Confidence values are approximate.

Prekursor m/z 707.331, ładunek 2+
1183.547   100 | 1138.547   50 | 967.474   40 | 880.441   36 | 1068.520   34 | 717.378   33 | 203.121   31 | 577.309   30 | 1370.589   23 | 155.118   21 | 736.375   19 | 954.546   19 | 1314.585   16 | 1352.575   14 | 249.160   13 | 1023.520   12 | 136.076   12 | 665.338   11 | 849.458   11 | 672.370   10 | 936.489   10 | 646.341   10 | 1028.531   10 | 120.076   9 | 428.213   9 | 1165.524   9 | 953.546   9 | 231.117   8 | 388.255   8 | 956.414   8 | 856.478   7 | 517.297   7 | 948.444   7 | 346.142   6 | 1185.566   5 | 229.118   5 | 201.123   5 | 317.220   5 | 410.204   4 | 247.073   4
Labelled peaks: 1183.55 (y11), 967.47 (y9), 880.44 (y8), 1068.52 (y10), 717.38 (y7), 203.12 (a2), 1314.59 (y12), 136.08 (immonium Y), 646.34 (y6), 231.12 (b2), 388.26 (y4), 517.30 (y5), 346.14 (b3), 317.22 (y3), 247.07 (internal MD)
Assignment: VMDTSYAEEAGLK (prob. 99%)
Explained intensity: 51%; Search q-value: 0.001; Protein match: Peptide chain release factor 2 (prfB, A0A6N2R0M2); Taxon: Schaalia odontolytica

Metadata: Derived from Schaalia odontolytica. The sample: material: cell wall; medium: brain heart infusion (BHI) broth; time: 24 h growth; extract: mutanolysin-released cell wall proteins. The proteins underwent trypsin digestion. What were the spectra measured on? Orbitrap Fusion.